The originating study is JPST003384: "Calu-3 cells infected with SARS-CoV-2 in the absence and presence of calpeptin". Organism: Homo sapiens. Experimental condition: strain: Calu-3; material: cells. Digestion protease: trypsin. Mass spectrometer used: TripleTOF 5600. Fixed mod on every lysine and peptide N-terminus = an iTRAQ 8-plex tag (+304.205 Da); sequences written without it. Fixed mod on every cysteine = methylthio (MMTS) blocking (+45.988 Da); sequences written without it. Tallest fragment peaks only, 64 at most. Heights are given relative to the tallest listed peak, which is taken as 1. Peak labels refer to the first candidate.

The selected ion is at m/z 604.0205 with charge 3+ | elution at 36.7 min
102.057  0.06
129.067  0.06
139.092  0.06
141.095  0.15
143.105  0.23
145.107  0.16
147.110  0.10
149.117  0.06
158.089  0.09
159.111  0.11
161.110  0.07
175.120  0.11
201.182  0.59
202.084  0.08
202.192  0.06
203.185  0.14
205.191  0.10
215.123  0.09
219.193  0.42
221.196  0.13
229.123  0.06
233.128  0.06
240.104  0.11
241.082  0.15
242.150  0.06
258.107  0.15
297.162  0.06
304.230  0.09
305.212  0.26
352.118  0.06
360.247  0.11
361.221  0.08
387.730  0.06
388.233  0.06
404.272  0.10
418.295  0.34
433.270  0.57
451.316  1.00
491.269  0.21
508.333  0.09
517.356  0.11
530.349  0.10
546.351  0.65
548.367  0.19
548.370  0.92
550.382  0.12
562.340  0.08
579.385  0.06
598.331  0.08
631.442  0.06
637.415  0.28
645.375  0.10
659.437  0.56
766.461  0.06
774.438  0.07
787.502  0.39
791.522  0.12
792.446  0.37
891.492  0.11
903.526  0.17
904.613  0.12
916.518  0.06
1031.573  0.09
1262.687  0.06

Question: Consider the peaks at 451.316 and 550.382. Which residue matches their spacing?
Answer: A residue mass of 99.068, that of valine (V), matches the observed gap of 99.066.

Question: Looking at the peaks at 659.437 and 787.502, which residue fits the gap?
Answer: Observed difference: 128.065. Matching residue: glutamine (Q). Residue mass: 128.059.

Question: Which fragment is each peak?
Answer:
451.316: y1+
550.382: y2+
637.415: y3+
766.461: y4+
433.270: b1+
546.351: b2+
659.437: b3+
787.502: b4+
631.442: a3+
305.212: tag ion

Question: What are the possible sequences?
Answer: QLLQEQESVK
Estimated probability: 0.90
Other contenders: LGSTEVASNVPK, probability 0.05
The evidence is split between these peptides.